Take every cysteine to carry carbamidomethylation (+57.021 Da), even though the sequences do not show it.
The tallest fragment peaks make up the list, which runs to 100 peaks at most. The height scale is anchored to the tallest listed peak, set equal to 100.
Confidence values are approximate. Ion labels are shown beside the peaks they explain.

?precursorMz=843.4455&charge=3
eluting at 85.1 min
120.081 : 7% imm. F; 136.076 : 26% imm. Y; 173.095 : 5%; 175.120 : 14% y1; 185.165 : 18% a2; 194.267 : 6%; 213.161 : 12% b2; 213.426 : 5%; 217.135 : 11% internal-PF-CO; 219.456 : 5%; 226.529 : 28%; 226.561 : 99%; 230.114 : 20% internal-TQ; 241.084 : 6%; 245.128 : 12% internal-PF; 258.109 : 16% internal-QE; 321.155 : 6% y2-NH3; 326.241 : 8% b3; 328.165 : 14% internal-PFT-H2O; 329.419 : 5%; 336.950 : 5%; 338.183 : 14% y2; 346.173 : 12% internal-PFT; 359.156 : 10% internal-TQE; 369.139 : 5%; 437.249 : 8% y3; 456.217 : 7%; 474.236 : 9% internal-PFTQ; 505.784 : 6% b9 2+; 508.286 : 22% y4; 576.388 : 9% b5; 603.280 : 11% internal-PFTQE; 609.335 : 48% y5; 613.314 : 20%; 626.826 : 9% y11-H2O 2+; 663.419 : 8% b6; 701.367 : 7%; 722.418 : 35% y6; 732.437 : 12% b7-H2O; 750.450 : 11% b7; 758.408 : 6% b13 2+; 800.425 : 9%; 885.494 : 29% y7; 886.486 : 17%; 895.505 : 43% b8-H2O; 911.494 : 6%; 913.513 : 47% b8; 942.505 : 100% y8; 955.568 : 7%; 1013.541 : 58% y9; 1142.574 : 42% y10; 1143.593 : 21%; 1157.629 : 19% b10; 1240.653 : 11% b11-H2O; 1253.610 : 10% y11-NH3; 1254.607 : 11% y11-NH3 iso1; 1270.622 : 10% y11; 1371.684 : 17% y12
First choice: IVLLHSSYPFTQEAGYLTAVYR (confidence 0.99)
Modified residues: none; Calculated monoisotopic mass: 2527.3111 Da; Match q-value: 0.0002; Measured neutral mass: 2527.315 Da

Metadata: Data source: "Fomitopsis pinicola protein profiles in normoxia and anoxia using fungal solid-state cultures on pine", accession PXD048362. The sample was taken from Fomitopsis pinicola. The peptides come from proteins digested with trypsin. The measurements were made on Orbitrap Exploris 480.